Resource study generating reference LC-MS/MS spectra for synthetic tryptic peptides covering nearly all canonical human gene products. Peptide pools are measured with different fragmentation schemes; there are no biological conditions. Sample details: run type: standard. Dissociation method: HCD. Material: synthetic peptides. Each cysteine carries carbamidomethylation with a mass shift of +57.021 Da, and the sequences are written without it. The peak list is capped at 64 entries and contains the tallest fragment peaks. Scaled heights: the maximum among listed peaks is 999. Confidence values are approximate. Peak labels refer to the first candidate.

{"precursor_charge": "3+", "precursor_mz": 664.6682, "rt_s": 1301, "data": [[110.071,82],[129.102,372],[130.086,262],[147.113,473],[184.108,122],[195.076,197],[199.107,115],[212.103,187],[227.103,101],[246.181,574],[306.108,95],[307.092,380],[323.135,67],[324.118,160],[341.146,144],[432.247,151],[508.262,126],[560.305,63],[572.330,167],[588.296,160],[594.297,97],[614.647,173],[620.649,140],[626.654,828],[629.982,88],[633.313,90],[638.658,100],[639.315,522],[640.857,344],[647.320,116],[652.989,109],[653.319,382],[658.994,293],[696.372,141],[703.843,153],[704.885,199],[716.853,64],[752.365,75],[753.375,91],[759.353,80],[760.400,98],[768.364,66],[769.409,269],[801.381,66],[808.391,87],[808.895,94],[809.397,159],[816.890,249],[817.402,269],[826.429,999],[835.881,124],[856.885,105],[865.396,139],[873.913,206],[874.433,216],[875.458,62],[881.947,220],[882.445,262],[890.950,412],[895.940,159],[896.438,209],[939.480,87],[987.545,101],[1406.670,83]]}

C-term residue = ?
Lysine [K].

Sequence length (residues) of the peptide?
18 residues in total.

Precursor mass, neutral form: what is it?
1990.983 Da, obtained as 3 × (m/z − 1.00728).

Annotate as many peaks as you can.
826.43 y15^2
626.65 y17^3
246.18 y2
147.11 y1
890.95 y16^2
129.10 y1-18
640.86 y12^2
658.99 precursor-17^3
769.41 y14^2
882.45 y16-17^2
130.09 y1-17
881.95 y16-18^2
873.91 b16^2
704.89 y13^2
195.08 b2-17
212.10 b2
572.33 y11^2
324.12 b3-17
809.40 b15^2
432.25 y4
341.15 b3
696.37 y13-17^2
865.40 b16-17^2
184.11 a2
199.11 PE-28 internal
987.55 y10
227.10 PE internal
760.40 y14-18^2
939.48 y17^2
110.07 imm. H
323.14 b3-18
716.85 b13^2
560.31 y5

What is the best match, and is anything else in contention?
NPENEQHRLGSGLQGEVK
Match probability: 99%